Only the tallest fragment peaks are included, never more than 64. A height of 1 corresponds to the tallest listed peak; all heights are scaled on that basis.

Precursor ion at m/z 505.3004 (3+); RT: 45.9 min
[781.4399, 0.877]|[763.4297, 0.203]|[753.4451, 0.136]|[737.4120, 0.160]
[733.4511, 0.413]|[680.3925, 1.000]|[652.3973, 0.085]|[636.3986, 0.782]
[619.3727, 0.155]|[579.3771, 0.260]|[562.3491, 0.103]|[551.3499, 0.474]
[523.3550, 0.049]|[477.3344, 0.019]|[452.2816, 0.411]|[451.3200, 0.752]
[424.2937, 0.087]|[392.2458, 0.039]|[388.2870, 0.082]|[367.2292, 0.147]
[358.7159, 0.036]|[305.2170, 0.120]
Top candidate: [TMTpro]-FVETPGQK[TMTpro]
ID confidence: 0.99
Mods: a TMTpro tag on the N-terminus and a TMTpro tag on K8; Monoisotopic mass: 1512.8797 Da; Intensity explained: 92%; Bond coverage: 7 of 7; Neutral mass: 1512.879 Da; Stretches of unproven order: none
Explained peaks: y4-NH3++ at 358.7159; y4++ at 367.2292; y1 at 451.3200; b1 at 452.2816; a2 at 523.3550; b2 at 551.3499; y2-NH3 at 562.3491; y2 at 579.3771; y3-NH3 at 619.3727; y3 at 636.3986; a3 at 652.3973; b3 at 680.3925; y4 at 733.4511; a4 at 753.4451; b4-H2O at 763.4297; b4 at 781.4399

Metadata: The sample under study is from Homo sapiens. The sample: run type: fraction series; extract: whole proteome (no phospho-enrichment); tmt channels: vehicle (DMSO) or ALK inhibitor (AL1), monoculture or coculture with fibroblasts, 4 replicates each; fraction: 17. Protease: trypsin. The instrument was Q Exactive.